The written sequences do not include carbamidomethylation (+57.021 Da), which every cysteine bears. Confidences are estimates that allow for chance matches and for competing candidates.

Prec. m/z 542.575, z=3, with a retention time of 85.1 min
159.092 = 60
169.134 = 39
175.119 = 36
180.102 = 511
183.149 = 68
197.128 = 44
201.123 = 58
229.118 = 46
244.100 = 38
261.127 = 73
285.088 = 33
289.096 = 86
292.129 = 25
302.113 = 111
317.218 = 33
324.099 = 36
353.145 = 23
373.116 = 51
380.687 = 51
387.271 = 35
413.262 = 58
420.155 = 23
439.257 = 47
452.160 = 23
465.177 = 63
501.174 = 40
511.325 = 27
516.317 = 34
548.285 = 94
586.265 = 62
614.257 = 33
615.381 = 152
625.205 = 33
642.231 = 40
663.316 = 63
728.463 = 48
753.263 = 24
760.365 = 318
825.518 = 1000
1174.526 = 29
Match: WDYCQIPDCAGLK - 99%
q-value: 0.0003; Measured neutral mass: 1624.703 Da; Order not shown by the fragments: W1-D2, C9-A10, G11-K13
Matched peaks:
W immonium 159.092
internal CAG 289.096
b2+ 302.113
y3+ 317.218
internal PDC 373.116
y7++ 380.687
internal YCQ 452.160
b3+ 465.177
internal PDCAG 501.174
y5+ 548.285
internal PDCAGL 614.257
b4+ 625.205
y6+ 663.316
b5+ 753.263
y7+ 760.365

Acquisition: Sample organism: Salmo salar. Sample conditions: material: blood plasma. The peptides result from digestion with trypsin. MS used: Q Exactive.